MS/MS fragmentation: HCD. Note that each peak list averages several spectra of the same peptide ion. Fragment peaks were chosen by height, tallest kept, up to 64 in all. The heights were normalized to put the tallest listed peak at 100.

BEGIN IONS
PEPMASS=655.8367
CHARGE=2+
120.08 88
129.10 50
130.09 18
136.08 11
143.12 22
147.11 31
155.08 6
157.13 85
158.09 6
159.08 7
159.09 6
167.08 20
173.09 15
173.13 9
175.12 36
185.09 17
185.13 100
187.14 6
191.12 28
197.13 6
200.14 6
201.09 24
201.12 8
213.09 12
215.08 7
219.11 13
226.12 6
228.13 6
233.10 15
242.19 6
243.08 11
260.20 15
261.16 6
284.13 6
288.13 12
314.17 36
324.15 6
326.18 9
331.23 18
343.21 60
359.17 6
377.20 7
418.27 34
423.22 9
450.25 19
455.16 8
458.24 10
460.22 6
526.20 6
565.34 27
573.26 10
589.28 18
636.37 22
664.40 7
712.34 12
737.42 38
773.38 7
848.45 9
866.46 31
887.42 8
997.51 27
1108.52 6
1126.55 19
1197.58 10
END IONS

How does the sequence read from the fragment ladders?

Precursor neutral mass is 1309.659 Da (m/z 655.8367, charge state 2+).

Start at 19.018 (water plus a proton) and follow the y series from the C-terminus:
y1 147.11: +128.09 = K
y2 260.20: +113.09 = L/I
y3 331.23: +71.03 = A
y4 418.27: +87.04 = S
y5 565.34: +147.07 = F
y6 636.37: +71.03 = A
y7 737.42: +101.05 = T
y8 866.46: +129.04 = E
y9 997.51: +131.05 = M
y10 1126.55: +129.04 = E
y11 1197.58: +71.03 = A
From: last y ion; to: whole peptide (MH+); difference: 113.09 = L/I

Stepping through the b ions from the N-terminus, beginning from a proton (1.007):
b2 185.13: +184.12 = possibly A + L/I
b3 314.17: +129.04 = E

The matched sequence, LAEMETAFSALK, has a theoretical mass of 1309.659 Da. The masses do not tell L from I, so that choice is not read from the ladders.

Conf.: 99%
Annotated peaks: 120.08: imm F, 129.10: y1-H2O+, 130.09: y1-NH3+, 147.11: y1+, 155.08: int TA-H2O, 157.13: a2+, 159.08: int SA, 173.09: int TA, 185.13: b2+, 191.12: int AF-CO, 201.09: int AE, 219.11: int AF, 242.19: y2-H2O+, 260.20: y2+, 314.17: b3+, 331.23: y3+, 418.27: y4+, 565.34: y5+, 636.37: y6+, 737.42: y7+, 848.45: y8-H2O+, 866.46: y8+, 997.51: y9+, 1126.55: y10+, 1197.58: y11+